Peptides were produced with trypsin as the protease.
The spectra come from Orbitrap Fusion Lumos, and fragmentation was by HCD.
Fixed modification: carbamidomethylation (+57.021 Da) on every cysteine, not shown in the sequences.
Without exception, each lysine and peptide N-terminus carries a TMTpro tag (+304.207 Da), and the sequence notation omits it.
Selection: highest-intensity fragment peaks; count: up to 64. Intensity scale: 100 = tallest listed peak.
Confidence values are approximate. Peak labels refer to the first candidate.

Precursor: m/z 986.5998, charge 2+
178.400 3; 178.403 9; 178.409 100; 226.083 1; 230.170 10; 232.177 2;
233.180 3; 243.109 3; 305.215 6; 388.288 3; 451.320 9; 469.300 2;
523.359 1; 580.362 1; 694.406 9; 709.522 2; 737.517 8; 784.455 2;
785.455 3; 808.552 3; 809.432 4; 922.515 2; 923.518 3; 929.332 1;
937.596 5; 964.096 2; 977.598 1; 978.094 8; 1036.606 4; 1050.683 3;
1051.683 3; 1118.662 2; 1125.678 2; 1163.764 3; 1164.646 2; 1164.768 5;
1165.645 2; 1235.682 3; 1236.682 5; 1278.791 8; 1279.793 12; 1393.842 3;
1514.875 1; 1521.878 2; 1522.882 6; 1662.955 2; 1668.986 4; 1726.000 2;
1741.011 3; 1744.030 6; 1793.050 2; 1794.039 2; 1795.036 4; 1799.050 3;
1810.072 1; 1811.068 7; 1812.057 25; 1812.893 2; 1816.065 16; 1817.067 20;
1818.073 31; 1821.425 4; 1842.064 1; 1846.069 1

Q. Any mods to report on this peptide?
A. No reportable modification.

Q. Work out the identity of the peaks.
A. y1 +K = 451.320, y2 +E = 580.362, y3 +N = 694.406, y4 +D = 809.432, y5 +L = 922.515, y7 +EL = 1164.646, y8 +A = 1235.682, b1 +K = 737.517, b2 +A = 808.552, b3 +E = 937.596, b4 +L = 1050.683, b5 +L = 1163.764, b6 +D = 1278.791, b8 +NE = 1521.878, a1 = 709.522, p-H2O²⁺ = 977.598, p-NH3²⁺ = 978.094, tag ion = 305.215, b4+i = 1051.683, y7+i = 1165.645, b6+i = 1279.793

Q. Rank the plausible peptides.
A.
1. KAELLDNEK: firm

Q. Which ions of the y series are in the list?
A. y1, y2, y3, y4, y5, y7 and y8.

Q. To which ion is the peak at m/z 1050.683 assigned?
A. m/z 1050.683 represents b4, namely the first 4 residues (KAEL), charge 1+.

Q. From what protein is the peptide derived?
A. Calcyclin-binding protein (CACYBP, Q9HB71), residues 51 to 59.